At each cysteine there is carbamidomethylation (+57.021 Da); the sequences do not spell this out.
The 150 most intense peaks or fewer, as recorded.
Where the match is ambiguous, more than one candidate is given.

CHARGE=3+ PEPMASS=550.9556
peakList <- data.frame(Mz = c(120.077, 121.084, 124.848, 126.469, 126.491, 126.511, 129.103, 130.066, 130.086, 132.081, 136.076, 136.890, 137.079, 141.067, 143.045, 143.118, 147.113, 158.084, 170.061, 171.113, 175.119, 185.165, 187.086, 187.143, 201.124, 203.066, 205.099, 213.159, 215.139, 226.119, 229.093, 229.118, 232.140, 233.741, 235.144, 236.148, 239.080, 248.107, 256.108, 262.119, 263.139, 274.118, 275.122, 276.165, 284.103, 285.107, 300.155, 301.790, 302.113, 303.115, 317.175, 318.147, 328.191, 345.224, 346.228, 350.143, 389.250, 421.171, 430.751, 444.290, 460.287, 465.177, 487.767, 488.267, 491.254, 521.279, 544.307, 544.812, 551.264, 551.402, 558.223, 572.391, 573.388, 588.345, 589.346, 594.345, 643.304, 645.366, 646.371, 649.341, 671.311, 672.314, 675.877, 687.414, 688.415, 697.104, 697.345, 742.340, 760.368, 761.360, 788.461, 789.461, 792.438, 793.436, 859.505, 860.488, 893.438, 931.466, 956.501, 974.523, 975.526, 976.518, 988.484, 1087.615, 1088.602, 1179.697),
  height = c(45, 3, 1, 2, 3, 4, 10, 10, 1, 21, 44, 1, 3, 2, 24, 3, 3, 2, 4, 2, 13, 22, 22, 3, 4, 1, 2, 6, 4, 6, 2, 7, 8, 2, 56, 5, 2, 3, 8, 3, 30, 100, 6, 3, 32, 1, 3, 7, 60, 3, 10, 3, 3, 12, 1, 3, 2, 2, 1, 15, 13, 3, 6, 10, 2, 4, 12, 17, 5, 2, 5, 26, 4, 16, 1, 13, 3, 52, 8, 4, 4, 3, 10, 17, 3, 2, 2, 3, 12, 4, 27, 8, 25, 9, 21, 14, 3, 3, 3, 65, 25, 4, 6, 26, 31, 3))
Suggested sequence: EELM[Oxidation]GLAVFGGAAITR
Confidence in the match: high
Other contenders: none found
Modified residues: oxidation on M4
Formula: C72H119N19O23S
Calculated mass: 1649.8447 Da
Precursor mass error: +0.2 ppm
Protein match: ATP-dependent (S)-NAD(P)H-hydrate dehydratase (SMACR_05960, A0A8S8ZX70)
Residues: 326-341
Precursor neutral mass: 1649.845 Da
Order not shown by the fragments: E1-V8, G11-A12
Peak labels:
  645.366 y7+
  792.438 y8+
  588.345 y6+
  175.119 y1+
  460.287 y4+
  793.436 y8+ iso1
  646.371 y7+ iso1
  988.484 b9-H2O+
  558.223 b5-H2O+
  671.311 b6-H2O+
  742.340 b7-H2O+
  672.314 b6-H2O+ iso1
  276.165 y2+
  389.250 y3+
  589.346 y6+ iso1

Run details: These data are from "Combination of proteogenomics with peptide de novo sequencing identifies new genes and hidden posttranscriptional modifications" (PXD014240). This sample is of Sordaria macrospora origin. Conditions of this sample: strain: R19027 (wild type); genotype: wild type; genome: PRJNA391581; material: mycelium; time: 7 days; medium: BMM liquid medium; method: trypsin digestion, pH 8. Digestion of the proteins employed trypsin.